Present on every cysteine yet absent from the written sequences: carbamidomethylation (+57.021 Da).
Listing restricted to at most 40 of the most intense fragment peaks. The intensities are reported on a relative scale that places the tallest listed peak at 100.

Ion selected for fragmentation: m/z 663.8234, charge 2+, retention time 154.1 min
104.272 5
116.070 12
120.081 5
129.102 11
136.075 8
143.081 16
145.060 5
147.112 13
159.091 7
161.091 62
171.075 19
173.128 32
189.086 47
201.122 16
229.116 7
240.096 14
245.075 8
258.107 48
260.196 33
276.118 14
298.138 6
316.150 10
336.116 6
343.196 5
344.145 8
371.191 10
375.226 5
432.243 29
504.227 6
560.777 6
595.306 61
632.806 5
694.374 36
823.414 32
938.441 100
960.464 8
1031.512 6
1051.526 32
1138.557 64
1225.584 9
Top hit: TSSLDEVYGDLK (99%)
Formula: C57H91N13O23
Error: -2.1 ppm
Explained intensity: 89%
Bonds covered: 11 of 11
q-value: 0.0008
Measured neutral mass: 1325.632 Da
Specificity: one end was not made by the enzyme
Order taken from the database: none
Fragment assignments:
y1	147.112
y2	260.196
y3	375.226
y4	432.243
y5	595.306
y6	694.374
y7	823.414
y8	938.441
y9	1051.526
y10	1138.557
y11	1225.584
b2	189.086
b3	276.118
b5	504.227
y1-H2O	129.102
y10-H2O^2+	560.777
b2-H2O	171.075
b3-H2O	258.107
b4-H2O	371.191
a2	161.091
int(SL-CO)	173.128
int(SL)	201.122
int(LD)	229.116
int(DE)	245.075
int(SLD-H2O)	298.138
int(SLD)	316.150
int(YGD)	336.116
int(DEV)	344.145
Y immonium	136.075

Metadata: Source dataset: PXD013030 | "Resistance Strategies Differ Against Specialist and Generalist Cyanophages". Recorded for this sample: organism: Synechococcus; treatment: cyanophage infection. Digestion enzyme: trypsin. The instrument was Q Exactive, and the fragmentation method was HCD.